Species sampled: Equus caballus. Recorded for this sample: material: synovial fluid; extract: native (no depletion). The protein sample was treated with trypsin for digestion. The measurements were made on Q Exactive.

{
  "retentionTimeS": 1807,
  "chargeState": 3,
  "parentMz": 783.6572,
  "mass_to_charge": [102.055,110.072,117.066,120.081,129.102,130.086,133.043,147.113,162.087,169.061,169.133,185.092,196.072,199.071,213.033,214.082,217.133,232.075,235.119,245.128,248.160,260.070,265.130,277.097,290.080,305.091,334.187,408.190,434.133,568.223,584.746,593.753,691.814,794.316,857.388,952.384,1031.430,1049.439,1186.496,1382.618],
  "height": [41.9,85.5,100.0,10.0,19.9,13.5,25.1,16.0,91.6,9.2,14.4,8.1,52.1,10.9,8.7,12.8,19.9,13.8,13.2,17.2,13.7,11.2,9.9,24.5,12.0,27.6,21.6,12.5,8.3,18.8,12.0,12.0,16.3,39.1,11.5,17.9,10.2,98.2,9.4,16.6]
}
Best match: [+57.0215]-SC[+57.0215]ESDSPFPVHPGTPEC[+57.0215]C[+57.0215]TK, probable, 85% / other, outside chance, 15%
Formula: C96H145N27O36S3
Monoisotopic mass: 2347.9508 Da
Mass error: -0.4 ppm
Share of listed intensity explained: 76%
Bonds covered: 12 of 19
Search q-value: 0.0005
Observed mass: 2347.950 Da
Annotated peaks: 117.07 [a1] | 1049.44 [y9] | 110.07 [H immonium] | 102.06 [E immonium] | 794.32 [y6] | 305.09 [b2] | 133.04 [C(cam) immonium] | 277.10 [a2] | 334.19 [PVH internal] | 129.10 [y1-H2O] | 217.13 [PF-CO internal] | 568.22 [y4] | 952.38 [y8] | 245.13 [PF internal] | 1382.62 [y12] | 691.81 [y12(2+)] | 147.11 [y1] | 248.16 [y2] | 130.09 [y1-NH3] | 235.12 [HP internal] | 408.19 [y3] | 584.75 [y10-H2O(2+)] | 593.75 [y10(2+)] | 290.08 [C[+57.0215]E internal] | 857.39 [y15(2+)] | 1031.43 [y9-H2O] | 120.08 [F immonium] | 1186.50 [y10] | 434.13 [b3] | 185.09 [SP internal]